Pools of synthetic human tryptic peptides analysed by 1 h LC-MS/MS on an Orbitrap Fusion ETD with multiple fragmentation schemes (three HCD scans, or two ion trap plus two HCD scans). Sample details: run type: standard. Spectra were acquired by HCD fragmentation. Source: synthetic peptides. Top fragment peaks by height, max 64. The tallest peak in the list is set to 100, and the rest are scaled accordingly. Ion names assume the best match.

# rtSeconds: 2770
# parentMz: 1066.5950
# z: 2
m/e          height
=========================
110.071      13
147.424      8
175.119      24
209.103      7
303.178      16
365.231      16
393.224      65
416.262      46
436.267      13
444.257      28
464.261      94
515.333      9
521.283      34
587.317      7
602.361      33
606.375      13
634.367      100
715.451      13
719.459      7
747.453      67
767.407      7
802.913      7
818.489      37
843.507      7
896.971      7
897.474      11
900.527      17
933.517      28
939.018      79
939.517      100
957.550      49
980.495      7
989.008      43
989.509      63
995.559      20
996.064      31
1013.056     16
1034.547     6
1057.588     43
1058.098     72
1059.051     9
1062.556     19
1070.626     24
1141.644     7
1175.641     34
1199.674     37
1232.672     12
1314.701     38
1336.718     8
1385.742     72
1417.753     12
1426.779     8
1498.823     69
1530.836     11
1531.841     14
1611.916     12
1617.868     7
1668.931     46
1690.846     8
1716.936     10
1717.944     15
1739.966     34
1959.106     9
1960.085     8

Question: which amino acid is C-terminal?
R, arginine.

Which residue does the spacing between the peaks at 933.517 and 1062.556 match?
The peaks are 129.039 apart, matching glutamate (E) with residue mass 129.043.

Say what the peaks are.
y1 +R 175.119, y2 +Q 303.178, y3 +L 416.262, y4 +V 515.333, y5 +S 602.361, y6 +I 715.451, y7 +Q 843.507, y8 +G 900.527, y9 +G 957.550, y10 +L 1070.626, y11 +E 1199.674, y12 +D 1314.701, y13 +A 1385.742, y14 +I 1498.823, y15 +I 1611.916, y16 +G 1668.931, y17 +A 1739.966, y18++ +H 939.018, y19++ +I 995.559, b4 393.224, b5 +A 464.261, b6 +G 521.283, b7 +I 634.367, b8 +I 747.453, b9 +A 818.489, b10 +D 933.517, b11 +E 1062.556, b12 +L 1175.641, b13 +G 1232.672, b15 +GQ 1417.753, b16 +I 1530.836, b17 +S 1617.868, b18 +V 1716.936, a4 365.231, a5 436.267, a7 606.375, a8 719.459, p-H2O++ 1057.588, internal HA 209.103, imm(H) 110.071, y18++ M+1 939.517, y19++ M+1 996.064, p-H2O++ M+1 1058.098, b16 M+1 1531.841, b18 M+1 1717.944

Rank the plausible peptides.
  AAIHAGIIADELGGQISVLQR - confident